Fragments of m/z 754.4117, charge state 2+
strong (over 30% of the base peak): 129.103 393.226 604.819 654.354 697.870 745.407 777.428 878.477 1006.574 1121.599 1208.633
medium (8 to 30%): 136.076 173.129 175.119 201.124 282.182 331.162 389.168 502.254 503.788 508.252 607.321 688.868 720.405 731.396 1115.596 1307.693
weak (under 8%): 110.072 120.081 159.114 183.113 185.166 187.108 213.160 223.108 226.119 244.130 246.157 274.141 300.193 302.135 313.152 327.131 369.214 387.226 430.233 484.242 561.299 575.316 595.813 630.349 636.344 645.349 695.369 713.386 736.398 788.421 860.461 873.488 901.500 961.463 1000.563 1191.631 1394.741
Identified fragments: 175.119 [y1] | 246.157 [y2] | 393.226 [y3] | 508.252 [y4] | 607.321 [y5] | 720.405 [y6] | 777.428 [y7] | 878.477 [y8] | 1006.574 [y9] | 503.788 [y9^2] | 1121.599 [y10] | 561.299 [y10^2] | 1208.633 [y11] | 604.819 [y11^2] | 1307.693 [y12] | 654.354 [y12^2] | 1394.741 [y13] | 697.870 [y13^2] | 201.124 [b2] | 300.193 [b3] | 387.226 [b4] | 502.254 [b5] | 630.349 [b6] | 731.396 [b7] | 788.421 [b8] | 901.500 [b9] | 1000.563 [b10] | 1115.596 [b11] | 860.461 [y8-H2O] | 595.813 [y11-H2O^2] | 645.349 [y12-H2O^2] | 688.868 [y13-H2O^2] | 183.113 [b2-H2O] | 282.182 [b3-H2O] | 369.214 [b4-H2O] | 484.242 [b5-H2O] | 713.386 [b7-H2O] | 173.129 [a2] | 745.407 [parent-H2O^2] | 159.114 [int(SV-CO)] | 185.166 [int(LV-CO)] | 187.108 [int(SV)] | 213.160 [int(LV)] | 244.130 [int(DK)] | 274.141 [int(SVS)] | 302.135 [int(VSD)] | 313.152 [int(SDK-H2O)] | 331.162 [int(SDK)] | 389.168 [int(SVSD)] | 430.233 [int(VSDK)] | 120.081 [imm(F)]
Peptide matches:
1) ISVSDKTGLVDFAR 99%
Formula: C66H110N18O22 | Error: +3.1 ppm | Matched intensity: 90% | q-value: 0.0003 | Protein match: Bifunctional purine biosynthesis protein PurH (purH, A0A1M6IV41) | Residues: 5-18 | Cleavage: one end was not made by the enzyme | Stretches of unproven order: none

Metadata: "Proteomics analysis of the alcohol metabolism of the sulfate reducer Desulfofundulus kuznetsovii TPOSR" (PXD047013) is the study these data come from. The sample originates from Desulfofundulus sp. TPOSR. The sample: strain: TPOSR (DSM 110707); genome: GCF_011393055.1; material: cells; treatment: lactate (20 mM) as electron donor; time: mid-exponential phase. Protease for the digest: trypsin. MS2 spectra: HCD, acquired on Orbitrap Exploris 480.